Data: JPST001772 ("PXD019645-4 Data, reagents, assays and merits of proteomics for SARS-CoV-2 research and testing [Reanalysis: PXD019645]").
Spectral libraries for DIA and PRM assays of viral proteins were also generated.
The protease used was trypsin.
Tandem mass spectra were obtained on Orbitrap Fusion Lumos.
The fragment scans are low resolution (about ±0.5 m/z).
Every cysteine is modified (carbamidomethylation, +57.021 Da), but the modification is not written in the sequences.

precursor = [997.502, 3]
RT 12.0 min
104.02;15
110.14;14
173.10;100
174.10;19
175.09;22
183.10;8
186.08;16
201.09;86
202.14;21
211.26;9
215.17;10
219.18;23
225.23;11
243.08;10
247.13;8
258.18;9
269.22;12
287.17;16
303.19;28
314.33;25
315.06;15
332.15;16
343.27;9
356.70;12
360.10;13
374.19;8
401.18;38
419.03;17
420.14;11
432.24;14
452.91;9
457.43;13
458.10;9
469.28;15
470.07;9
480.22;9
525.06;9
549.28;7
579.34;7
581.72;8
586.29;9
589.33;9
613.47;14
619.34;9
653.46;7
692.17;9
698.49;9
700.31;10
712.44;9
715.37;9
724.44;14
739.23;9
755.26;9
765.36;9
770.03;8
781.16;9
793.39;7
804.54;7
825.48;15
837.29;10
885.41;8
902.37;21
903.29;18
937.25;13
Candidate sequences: {"SLMSISNAGSGLLSHSSTLTGSPIMEEKR": "90%"}
Modified residues: none
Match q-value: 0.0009
Explained peaks: {"175.09": "y1 +R", "303.19": "y2 +K", "432.24": "y3 +E", "692.17": "y5 +ME", "902.37": "y7 +PI", "937.25": "y17²⁺", "201.09": "b2 +SL", "332.15": "b3 +M", "619.34": "b6 +SIS", "804.54": "b8 +NA", "885.41": "y7-NH3", "183.10": "b2-H2O", "401.18": "b4-H2O", "173.10": "a2", "104.02": "Imm-M", "110.14": "Imm-H"}